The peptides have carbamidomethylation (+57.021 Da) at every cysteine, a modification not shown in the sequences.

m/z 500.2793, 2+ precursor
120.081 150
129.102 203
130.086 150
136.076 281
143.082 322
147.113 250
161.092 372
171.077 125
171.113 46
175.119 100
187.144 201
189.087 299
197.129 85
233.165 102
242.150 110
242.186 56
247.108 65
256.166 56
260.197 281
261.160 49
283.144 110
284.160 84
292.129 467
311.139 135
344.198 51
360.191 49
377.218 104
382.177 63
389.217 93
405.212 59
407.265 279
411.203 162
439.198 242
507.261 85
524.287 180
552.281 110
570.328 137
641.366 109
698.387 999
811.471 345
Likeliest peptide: STIGAYFLK - 0.99
Modifications: none
Molecular formula: C48H74N10O13
Calculated mass: 998.5437 Da
Intensity explained: 77%
Bonds covered: 7 of 8
Protein: WD repeat-containing protein 36 (WDR36, Q8NI36)
Taxon: Homo sapiens
Precursor neutral mass: 998.544 Da
Assignments:
120.081 150 Imm-F
129.102 203 y1-H2O
130.086 150 y1-NH3
136.076 281 Imm-Y
143.082 322 ?
147.113 250 y1
161.092 372 a2
171.077 125 b2-H2O
171.113 46 internal IG
175.119 100 ?
187.144 201 ?
189.087 299 b2
197.129 85 ?
233.165 102 internal FL-CO
242.150 110 internal IGA
242.186 56 y2-H2O
247.108 65 ?
256.166 56 ?
260.197 281 y2
261.160 49 internal FL
283.144 110 internal YF-CO
284.160 84 b3-H2O
292.129 467 internal GAY
311.139 135 internal YF
344.198 51 ?
360.191 49 ?
377.218 104 ?
382.177 63 internal AYF
389.217 93 ?
405.212 59 internal IGAY
407.265 279 y3
411.203 162 ?
439.198 242 internal GAYF
507.261 85 ?
524.287 180 ?
552.281 110 ?
570.328 137 y4
641.366 109 y5
698.387 999 y6
811.471 345 y7

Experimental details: organism=Homo sapiens. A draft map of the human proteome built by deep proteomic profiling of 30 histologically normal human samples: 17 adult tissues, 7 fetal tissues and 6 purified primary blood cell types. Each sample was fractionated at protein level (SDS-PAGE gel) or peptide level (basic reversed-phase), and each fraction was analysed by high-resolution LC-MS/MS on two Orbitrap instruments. Recorded for this sample: clinical group: histologically normal; time: adult; material: CD4+ T cells; extract: basic reversed-phase peptide fractionation; method: basic reversed-phase fractionation, LTQ Orbitrap Elite; fraction: 16. Protein cleavage by trypsin. The peptide ions were fragmented by HCD.